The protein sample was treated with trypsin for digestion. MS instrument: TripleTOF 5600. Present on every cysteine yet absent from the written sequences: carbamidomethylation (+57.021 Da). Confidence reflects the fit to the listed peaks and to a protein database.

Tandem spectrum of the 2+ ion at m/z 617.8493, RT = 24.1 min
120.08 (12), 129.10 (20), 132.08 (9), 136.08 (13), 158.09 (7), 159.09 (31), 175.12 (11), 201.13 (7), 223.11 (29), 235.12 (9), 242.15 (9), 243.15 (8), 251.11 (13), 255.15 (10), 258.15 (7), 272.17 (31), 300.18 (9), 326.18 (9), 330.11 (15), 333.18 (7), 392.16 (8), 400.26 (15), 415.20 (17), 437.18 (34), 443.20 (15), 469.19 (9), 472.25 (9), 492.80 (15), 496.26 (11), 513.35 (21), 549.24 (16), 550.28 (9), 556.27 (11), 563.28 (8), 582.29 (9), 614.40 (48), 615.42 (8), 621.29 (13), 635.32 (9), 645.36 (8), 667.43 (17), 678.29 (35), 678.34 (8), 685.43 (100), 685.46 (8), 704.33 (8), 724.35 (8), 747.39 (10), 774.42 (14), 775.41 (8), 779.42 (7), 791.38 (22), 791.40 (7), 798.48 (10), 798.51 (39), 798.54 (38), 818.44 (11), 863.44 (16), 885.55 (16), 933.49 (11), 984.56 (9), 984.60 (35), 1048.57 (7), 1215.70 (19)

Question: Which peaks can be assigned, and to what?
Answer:
- 175.12: y1 +R
- 272.17: y2 +P
- 400.26: y3 +K
- 513.35: y4 +L
- 614.40: y5 +T
- 685.43: y6 +A
- 798.51: y7 +L
- 984.60: y8 +W
- 492.80: y8²⁺
- 437.18: b3 +SYW
- 621.29: b5 +LA
- 158.09: y1-NH3
- 255.15: y2-NH3
- 667.43: y6-H2O
- 704.33: b6-H2O
- 223.11: a2
- 472.25: int WLAT
- 136.08: immonium Y
- 159.09: immonium W

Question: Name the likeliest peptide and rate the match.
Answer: SYWLATLKPR
Conf.: 0.99

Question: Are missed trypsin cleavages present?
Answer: None were missed.

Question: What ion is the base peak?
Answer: Ion y6 is the peak at m/z 685.43: the last 6 residues (ATLKPR), charge 1+.

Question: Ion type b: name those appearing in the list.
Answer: b3 and b5.

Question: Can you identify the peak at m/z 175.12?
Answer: It is y1 at m/z 175.12: the last residue (R), charge 1+.